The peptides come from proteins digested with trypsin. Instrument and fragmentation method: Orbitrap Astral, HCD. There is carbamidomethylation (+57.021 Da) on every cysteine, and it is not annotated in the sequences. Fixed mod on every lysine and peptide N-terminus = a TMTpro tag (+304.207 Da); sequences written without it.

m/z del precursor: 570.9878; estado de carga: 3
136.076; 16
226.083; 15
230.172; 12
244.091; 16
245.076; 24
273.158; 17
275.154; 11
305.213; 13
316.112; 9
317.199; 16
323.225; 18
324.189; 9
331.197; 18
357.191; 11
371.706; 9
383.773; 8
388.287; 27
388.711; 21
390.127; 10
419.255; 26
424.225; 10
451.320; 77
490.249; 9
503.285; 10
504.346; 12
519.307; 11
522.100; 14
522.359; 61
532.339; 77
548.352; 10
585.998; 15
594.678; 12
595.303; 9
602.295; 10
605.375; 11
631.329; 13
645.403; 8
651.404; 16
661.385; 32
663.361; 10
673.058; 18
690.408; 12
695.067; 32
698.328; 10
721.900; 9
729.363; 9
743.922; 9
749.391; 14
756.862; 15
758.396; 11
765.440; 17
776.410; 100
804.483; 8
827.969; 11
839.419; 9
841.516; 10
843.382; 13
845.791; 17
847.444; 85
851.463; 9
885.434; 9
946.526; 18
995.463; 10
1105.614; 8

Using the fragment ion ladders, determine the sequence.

In neutral form, the 3+ precursor at m/z 570.9878 has a mass of 1709.942 Da.

The y ladder begins at 19.018 (water plus a proton) and is read from the C-terminus:
y1 451.320: +432.302 = K(+304.21)
y2 522.359: +71.039 = A
y3 651.404: +129.045 = E
y4 765.440: +114.036 = N
Remainder from the last y ion to MH+: 945.51 = a gap, left open

Start at 1.007 (a proton) and follow the b series from the N-terminus:
b? 419.255: +418.248 = a mass that would fit N, or G + G, after taking off the terminal +304.21
b? 532.339: +113.084 = L/I
b? 661.385: +129.046 = E
b? 776.410: +115.025 = D
b? 847.444: +71.034 = A
b? 946.526: +99.082 = V

Reading, N- to C-terminus: <418.248>LEDAVNEAK (unresolved stretches are given as masses). Each L may be isoleucine.

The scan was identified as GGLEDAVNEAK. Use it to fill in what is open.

418.248 = (+304.21)-GG (calculated 418.250)
The whole peptide comes to 1709.945 Da, against 1709.942 measured.

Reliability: 0.99
Assignments: b5 = 776.410; b6 = 847.444; b3 = 532.339; y1 = 451.320; y2 = 522.359; b4 = 661.385; b2 = 419.255; internal ED = 245.076; b7 = 946.526; y4 = 765.440; internal NE = 244.091; y3-H2O^2 = 317.199; y3 = 651.404; internal NE-H2O = 226.083; tag ion = 305.213; a3 = 504.346; b5-H2O = 758.396; internal EDA = 316.112